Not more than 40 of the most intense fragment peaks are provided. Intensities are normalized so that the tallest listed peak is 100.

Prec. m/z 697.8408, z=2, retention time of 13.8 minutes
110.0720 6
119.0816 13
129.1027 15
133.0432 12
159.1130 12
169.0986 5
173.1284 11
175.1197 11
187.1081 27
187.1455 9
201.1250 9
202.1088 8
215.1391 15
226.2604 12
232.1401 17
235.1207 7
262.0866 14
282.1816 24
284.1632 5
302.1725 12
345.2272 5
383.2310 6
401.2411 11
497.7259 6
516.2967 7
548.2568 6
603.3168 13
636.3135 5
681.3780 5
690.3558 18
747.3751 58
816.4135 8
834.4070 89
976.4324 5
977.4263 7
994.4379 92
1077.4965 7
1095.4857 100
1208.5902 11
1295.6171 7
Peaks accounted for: 175.1197 y1, 232.1401 y2, 345.2272 y3, 516.2967 y5, 603.3168 y6, 690.3558 y7, 747.3751 y8, 834.4070 y9, 994.4379 y10, 497.7259 y10^2, 1095.4857 y11, 548.2568 y11^2, 1208.5902 y12, 1295.6171 y13, 187.1081 b2, 401.2411 b4, 976.4324 y10-H2O, 977.4263 y10-NH3, 169.0986 b2-H2O, 282.1816 b3-H2O, 383.2310 b4-H2O, 159.1130 a2, 173.1284 internal SI-CO, 187.1455 internal IT-CO, 201.1250 internal SI, 215.1391 internal IT, 262.0866 internal TC(+57.02), 284.1632 internal SIT-H2O, 302.1725 internal SIT, 133.0432 C(cam) immonium
Suggested sequence: VSITC(+57.02)SGSSGNIGR (99%)
Precursor mass error: +3.6 ppm
Intensity explained: 88%
Cleavages seen: 12 of 13
Neutral mass: 1393.667 Da

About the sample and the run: Cleavage enzyme: trypsin. Instrument of acquisition: Orbitrap Exploris 480.